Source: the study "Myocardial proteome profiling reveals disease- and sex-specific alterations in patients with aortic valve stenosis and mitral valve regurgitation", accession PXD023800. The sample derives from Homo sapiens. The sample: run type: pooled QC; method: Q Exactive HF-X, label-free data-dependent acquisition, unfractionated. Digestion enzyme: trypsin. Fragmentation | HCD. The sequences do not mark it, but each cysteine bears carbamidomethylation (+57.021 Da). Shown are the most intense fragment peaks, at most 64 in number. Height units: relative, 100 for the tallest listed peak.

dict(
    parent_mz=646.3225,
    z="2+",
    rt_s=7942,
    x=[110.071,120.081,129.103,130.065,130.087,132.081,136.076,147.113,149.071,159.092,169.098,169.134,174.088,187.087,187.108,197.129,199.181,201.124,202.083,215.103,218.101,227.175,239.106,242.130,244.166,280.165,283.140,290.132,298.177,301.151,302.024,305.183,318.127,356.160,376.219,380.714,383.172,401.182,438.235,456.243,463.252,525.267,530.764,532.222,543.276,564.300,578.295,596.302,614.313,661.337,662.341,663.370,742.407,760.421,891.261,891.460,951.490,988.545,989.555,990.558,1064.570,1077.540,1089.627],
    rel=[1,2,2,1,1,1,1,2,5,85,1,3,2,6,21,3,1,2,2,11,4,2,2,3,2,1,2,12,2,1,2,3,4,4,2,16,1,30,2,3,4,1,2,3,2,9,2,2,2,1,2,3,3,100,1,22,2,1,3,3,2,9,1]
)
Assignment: DVWMPVTSASAK - very high
Molecular formula: C57H90N14O18S | Calculated monoisotopic mass: 1290.6278 Da | Matched intensity: 84% | Bond coverage: 9 of 11 | From protein: Titin (TTN, Q8WZ42) | Location: 17884-17895 | Taxon: Homo sapiens | Observed mass: 1290.630 Da | Residues whose order the peaks leave open: D1-V2, S10-A11
Annotated peaks:
147.113 → y1+ +K
305.183 → y3+ +SA
376.219 → y4+ +A
463.252 → y5+ +S
564.300 → y6+ +T
663.370 → y7+ +V
760.421 → y8+ +P
380.714 → y8++
891.460 → y9+ +M
1077.540 → y10+ +W
215.103 → b2+ +DV
401.182 → b3+ +W
532.222 → b4+ +M
129.103 → y1-H2O+
130.087 → y1-NH3+
201.124 → y2-NH3+
742.407 → y8-H2O+
530.764 → y10-NH3++
383.172 → b3-H2O+
187.108 → a2+
169.134 → int(PV-CO)
197.129 → int(PV)
280.165 → int(PVT-H2O)
290.132 → int(WM-CO)
298.177 → int(PVT)
318.127 → int(WM)
456.243 → int(PVTSA)
543.276 → int(PVTSAS)
159.092 → immonium W